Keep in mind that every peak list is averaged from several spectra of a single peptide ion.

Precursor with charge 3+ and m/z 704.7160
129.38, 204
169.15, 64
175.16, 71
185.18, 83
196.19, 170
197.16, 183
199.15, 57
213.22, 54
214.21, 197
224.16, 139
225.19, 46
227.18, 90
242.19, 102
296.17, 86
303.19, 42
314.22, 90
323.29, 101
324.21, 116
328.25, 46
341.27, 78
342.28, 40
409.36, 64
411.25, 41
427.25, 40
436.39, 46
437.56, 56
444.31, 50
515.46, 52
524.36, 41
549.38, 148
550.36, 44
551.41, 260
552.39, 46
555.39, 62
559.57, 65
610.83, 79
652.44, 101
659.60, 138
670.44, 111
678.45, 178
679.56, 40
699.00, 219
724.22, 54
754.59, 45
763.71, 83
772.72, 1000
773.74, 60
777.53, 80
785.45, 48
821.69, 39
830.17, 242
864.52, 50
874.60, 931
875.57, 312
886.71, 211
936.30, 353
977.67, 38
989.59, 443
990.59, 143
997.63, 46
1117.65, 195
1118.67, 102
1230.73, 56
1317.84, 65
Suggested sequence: QLVIDPESLKDPVEFVQR - 0.99
Modifications: none | Bonds covered: 14 of 17 | Residues the ladder does not order: Q1-L2, E7-S8, F15-V16
Ions assigned: 772.72 y13 2+ | 874.60 y7 | 989.59 y8 | 936.30 y16 2+ | 875.57 y7 iso1 | 551.41 b5-H2O | 830.17 y14 2+ | 699.00 precursor-H2O 3+ | 886.71 y15 2+ | 214.21 a2 | 1117.65 y9 | 678.45 y5 | 549.38 y4 | 990.59 y8 iso1 | 224.16 b2-H2O | 659.60 y11 2+ or b12-H2O 2+ | 324.21 b3-NH3 | 242.19 b2 | 1118.67 y9 iso1 | 323.29 b3-H2O | 763.71 y13-H2O 2+ | 777.53 y6 | 341.27 b3 | 175.16 y1 | 559.57 y9 2+ | 1230.73 y10 | 724.22 y12 2+ | 864.52 b8-H2O | 436.39 b4-H2O | 303.19 y2 | 679.56 y5 iso1 | 977.67 b9-H2O

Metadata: The sample was prepared from Zea mays. Fragmentation = HCD. Fragment m/z values are accurate only to about 0.5.